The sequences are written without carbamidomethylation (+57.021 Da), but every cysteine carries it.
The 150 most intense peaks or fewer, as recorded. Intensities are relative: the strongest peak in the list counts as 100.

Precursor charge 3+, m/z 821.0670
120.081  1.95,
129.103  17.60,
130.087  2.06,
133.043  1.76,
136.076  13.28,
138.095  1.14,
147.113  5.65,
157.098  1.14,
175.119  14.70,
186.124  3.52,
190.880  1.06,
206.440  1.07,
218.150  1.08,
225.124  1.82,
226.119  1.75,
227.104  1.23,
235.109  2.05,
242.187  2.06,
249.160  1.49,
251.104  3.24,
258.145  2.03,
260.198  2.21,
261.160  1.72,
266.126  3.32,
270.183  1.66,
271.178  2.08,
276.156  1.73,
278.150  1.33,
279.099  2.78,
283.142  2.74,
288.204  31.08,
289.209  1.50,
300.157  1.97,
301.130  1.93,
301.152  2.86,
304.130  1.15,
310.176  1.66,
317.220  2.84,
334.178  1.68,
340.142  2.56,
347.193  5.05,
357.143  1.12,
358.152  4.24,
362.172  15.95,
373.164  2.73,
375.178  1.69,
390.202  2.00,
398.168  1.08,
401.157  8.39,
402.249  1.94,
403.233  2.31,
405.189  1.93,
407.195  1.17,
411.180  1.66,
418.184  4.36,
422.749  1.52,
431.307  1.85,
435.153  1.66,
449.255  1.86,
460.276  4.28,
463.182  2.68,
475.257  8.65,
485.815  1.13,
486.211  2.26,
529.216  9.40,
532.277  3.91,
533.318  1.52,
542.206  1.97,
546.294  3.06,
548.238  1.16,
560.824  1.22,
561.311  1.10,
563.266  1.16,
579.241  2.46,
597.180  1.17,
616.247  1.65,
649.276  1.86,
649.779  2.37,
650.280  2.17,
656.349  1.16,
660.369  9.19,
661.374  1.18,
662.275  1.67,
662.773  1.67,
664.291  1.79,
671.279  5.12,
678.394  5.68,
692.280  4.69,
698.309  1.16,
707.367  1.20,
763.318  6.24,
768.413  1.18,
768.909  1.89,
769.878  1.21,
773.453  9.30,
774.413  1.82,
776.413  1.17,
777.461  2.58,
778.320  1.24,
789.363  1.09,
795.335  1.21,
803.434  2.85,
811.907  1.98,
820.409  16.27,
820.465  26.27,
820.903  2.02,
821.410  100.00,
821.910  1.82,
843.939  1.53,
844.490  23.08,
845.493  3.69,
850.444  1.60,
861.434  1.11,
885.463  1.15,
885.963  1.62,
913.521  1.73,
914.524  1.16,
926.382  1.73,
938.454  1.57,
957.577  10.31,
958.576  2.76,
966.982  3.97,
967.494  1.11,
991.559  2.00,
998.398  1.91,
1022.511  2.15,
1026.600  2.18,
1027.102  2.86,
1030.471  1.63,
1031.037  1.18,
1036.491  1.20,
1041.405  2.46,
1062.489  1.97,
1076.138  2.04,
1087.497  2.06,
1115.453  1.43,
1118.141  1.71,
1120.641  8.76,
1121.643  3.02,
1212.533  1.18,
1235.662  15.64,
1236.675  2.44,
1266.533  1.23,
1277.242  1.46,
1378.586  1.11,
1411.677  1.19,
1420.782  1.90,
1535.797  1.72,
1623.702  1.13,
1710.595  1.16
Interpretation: [+43.0058]-GYHQYAYDGKDYIALKEDLR - 99%
Modified residues: carbamylation on the N-terminus
Chemical formula: C111H161N29O35
Calculated mass: 2460.1710 Da
Explained intensity: 41%
Bond coverage: 16 of 19
Precursor neutral mass: 2460.179 Da
Stretches of unproven order: G1-H3, G9-K10
Assignments:
136.076 immonium Y
175.119 y1+
186.124 internal GK
235.109 internal YA
242.187 internal LK
251.104 internal YD-CO
258.145 internal KE
266.126 internal HQ
271.178 y2-NH3+
279.099 internal YD
288.204 y2+
289.209 y2+ M+1
301.130 internal YH
301.152 internal DGK
373.164 a3+
401.157 b3+
403.233 y3+
407.195 internal KDY
422.749 y7++
529.216 b4+
532.277 y4+
560.824 y9++
660.369 y5+
661.374 y5+ M+1
662.275 b11-H2O++
662.773 b11-NH3++
671.279 b11++
692.280 b5+
763.318 b6+
768.413 y13++
768.909 y13++ M+1
773.453 y6+
844.490 y7+
845.493 y7+ M+1
885.463 y15++
885.963 y15++ M+1
926.382 b7+
957.577 y8+
958.576 y8+ M+1
966.982 y16++
1022.511 y17-NH3++
1041.405 b8+
1087.497 b18++
1120.641 y9+
1121.643 y9+ M+1
1235.662 y10+
1236.675 y10+ M+1
1420.782 y12+
1535.797 y13+

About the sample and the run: Species of origin: Homo sapiens. Sample details: clinical group: histologically normal; time: adult; material: natural killer cells; extract: basic reversed-phase peptide fractionation; method: basic reversed-phase fractionation, LTQ Orbitrap Elite; fraction: 28. The fragmentation method was HCD.